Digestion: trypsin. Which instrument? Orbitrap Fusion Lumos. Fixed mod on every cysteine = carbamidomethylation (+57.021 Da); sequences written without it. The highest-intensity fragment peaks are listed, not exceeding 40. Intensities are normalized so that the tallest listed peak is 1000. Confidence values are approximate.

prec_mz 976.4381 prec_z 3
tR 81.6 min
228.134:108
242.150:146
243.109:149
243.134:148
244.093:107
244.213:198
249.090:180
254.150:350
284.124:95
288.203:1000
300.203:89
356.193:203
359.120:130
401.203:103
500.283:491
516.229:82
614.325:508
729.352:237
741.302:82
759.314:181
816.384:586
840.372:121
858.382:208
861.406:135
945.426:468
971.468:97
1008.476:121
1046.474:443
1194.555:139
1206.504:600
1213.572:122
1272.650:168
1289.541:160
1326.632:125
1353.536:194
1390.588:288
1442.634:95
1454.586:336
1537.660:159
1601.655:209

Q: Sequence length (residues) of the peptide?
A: Residue count: 25.

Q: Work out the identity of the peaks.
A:
  288.203 y2 +LR
  500.283 y4 +PD
  614.325 y5 +N
  729.352 y6 +D
  816.384 y7 +S
  945.426 y8 +E
  1046.474 y9 +T
  1206.504 y10 +C
  1353.536 y11 +M(+15.99)
  1454.586 y12 +T
  1601.655 y13 +F
  401.203 b4
  516.229 b5 +D
  759.314 b7 +QD
  858.382 b8 +V
  971.468 b9 +L
  1213.572 b11 +QN
  1289.541 y11-CH4SO
  1390.588 y12-CH4SO
  1537.660 y13-CH4SO
  254.150 b3-H2O
  741.302 b7-H2O
  840.372 b8-H2O
  228.134 NL internal
  242.150 LQ internal
  243.109 QN internal
  243.134 LE internal
  244.093 DQ internal
  249.090 TM(+15.99) internal
  356.193 LQN internal
  359.120 DQD internal

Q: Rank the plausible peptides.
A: ASLEDQDVLQNLFTM(+15.99)CTESDNPDLR (prob. 0.99)
Probable co-eluting peptide: GPELLTM(+15.99)WFGESEANVR (2+, m/z 976.46): b3 284.124, y8 861.406, y9 1008.476, y10 1194.555, y12 1442.634